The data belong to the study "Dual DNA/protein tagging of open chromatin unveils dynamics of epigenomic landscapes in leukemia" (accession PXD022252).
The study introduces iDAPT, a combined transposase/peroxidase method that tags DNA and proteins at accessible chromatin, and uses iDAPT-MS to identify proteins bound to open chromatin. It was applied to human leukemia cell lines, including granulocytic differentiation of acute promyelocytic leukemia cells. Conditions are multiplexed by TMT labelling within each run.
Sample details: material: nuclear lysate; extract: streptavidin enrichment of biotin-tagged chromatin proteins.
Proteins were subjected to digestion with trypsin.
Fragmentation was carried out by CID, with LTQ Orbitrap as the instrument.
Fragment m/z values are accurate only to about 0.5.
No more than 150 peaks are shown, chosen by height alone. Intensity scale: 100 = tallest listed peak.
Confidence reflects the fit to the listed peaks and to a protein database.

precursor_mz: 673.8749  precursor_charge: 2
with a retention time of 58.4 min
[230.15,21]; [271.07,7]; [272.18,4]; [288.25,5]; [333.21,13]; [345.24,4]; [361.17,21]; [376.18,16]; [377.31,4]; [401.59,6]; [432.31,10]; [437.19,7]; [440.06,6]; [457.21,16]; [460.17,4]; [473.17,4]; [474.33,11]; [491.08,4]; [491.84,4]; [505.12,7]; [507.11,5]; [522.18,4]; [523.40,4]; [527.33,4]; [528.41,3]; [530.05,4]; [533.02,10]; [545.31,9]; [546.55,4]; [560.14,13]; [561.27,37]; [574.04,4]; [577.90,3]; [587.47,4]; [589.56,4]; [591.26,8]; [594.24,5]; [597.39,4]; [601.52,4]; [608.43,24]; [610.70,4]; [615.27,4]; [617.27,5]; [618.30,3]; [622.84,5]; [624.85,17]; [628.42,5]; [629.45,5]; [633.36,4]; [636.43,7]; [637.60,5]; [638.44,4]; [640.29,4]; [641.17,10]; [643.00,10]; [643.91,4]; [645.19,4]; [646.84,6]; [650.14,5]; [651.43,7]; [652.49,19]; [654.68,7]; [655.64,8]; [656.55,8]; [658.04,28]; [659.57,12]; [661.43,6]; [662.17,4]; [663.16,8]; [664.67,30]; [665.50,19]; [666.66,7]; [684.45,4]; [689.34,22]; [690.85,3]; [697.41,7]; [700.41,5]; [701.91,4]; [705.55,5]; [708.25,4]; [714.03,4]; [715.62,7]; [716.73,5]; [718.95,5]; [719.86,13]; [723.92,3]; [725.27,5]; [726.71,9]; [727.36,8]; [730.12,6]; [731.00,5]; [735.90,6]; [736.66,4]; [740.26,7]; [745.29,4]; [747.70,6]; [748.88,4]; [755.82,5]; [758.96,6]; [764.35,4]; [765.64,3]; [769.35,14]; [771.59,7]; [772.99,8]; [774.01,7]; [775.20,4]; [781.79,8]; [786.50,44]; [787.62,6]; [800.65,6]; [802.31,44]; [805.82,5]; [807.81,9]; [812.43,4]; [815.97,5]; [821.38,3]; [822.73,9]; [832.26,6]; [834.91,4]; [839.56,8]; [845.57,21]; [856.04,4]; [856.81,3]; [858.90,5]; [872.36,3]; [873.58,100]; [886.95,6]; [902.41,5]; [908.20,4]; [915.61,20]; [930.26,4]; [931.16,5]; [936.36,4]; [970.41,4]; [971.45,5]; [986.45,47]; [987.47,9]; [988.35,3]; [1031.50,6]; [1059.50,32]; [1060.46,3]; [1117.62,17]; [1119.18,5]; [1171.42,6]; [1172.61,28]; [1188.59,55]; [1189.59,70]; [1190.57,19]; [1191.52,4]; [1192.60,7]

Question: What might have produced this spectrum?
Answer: (tmt)-MAEQLAWLR
Certainty: near certain, 99%

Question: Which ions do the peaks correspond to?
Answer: b6 = 873.58; y8 = 986.45; y6 = 786.50; b5 = 802.31; b3 = 561.27; b7 = 1059.50; precursor-18^2 = 664.67; b8 = 1172.61; b4 = 689.34; b1 = 361.17; y7 = 915.61; y3-17 = 457.21; y6-17 = 769.35; a1 = 333.21; y3 = 474.33; b2 = 432.31; y4 = 545.31; y8+i = 987.47; y6+i = 787.62; y2 = 288.25; b7+i = 1060.46

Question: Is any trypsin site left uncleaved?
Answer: Zero missed sites.

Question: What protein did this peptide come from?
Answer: Transcription factor IIIB 50 kDa subunit (BRF2, Q9HAW0), residues 276 to 284.

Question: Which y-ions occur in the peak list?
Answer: y2, y3, y4, y6, y7 and y8.